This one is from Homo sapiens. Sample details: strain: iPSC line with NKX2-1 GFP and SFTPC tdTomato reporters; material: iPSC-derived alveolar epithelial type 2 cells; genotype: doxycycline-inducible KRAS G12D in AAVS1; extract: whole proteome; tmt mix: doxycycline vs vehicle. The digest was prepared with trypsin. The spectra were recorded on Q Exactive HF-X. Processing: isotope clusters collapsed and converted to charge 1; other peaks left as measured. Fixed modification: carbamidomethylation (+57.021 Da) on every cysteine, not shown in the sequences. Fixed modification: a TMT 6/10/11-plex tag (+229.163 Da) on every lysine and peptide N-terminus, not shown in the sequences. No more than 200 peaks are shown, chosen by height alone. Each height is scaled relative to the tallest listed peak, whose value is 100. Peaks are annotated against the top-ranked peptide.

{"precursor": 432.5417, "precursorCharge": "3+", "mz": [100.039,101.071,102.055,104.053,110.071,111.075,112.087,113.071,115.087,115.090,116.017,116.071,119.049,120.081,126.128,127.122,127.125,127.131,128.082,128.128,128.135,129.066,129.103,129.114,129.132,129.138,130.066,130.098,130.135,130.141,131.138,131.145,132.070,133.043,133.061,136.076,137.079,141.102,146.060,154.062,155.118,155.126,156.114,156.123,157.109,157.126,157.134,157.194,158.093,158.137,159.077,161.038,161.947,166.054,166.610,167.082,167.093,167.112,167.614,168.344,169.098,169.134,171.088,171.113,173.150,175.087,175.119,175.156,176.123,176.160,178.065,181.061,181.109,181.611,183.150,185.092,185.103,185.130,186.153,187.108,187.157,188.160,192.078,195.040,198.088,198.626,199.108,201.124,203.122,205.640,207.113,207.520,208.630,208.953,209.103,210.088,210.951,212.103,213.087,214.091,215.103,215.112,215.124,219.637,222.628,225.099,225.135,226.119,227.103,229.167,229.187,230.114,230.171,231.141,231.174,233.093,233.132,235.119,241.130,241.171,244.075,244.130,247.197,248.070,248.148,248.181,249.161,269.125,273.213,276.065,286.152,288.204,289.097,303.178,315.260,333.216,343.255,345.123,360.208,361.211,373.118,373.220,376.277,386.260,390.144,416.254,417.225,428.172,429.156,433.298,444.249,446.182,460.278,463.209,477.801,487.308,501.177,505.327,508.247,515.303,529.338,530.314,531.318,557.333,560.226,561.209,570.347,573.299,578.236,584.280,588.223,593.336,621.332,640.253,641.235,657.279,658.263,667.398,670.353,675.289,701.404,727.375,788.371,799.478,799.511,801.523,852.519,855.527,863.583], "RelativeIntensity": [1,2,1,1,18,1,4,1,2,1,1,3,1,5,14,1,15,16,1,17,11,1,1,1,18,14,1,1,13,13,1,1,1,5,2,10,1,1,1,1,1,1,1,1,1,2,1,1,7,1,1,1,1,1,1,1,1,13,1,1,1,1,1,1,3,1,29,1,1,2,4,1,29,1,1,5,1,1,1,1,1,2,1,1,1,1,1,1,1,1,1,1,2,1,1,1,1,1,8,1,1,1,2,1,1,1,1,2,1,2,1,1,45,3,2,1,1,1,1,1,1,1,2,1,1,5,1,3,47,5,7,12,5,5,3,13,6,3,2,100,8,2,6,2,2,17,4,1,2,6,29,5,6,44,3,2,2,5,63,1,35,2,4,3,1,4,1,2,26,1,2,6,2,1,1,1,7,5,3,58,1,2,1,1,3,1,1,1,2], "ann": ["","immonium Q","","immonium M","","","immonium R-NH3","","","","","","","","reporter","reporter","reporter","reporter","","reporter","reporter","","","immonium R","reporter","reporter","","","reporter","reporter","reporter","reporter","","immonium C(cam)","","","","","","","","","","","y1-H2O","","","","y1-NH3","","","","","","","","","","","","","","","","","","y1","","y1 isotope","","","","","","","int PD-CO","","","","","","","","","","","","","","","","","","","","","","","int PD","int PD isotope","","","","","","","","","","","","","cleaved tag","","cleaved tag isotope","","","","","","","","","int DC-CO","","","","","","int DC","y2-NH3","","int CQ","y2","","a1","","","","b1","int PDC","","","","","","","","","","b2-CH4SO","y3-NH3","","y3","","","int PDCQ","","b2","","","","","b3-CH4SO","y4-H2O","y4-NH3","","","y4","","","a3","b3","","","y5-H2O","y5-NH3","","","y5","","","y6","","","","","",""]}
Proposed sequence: MM[+15.9949]IPDCQR (prob. 0.99)
Modified residues: oxidation on M2
Calculated mass: 1294.6035 Da
Error: -0.2 ppm
Matched intensity: 64%
Bonds covered: 7 of 7
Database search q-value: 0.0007
Protein match: Tubulin-specific chaperone A (TBCA, O75347)
Residues: 62-69
Protein's organism: Homo sapiens
Measured neutral mass: 1294.603 Da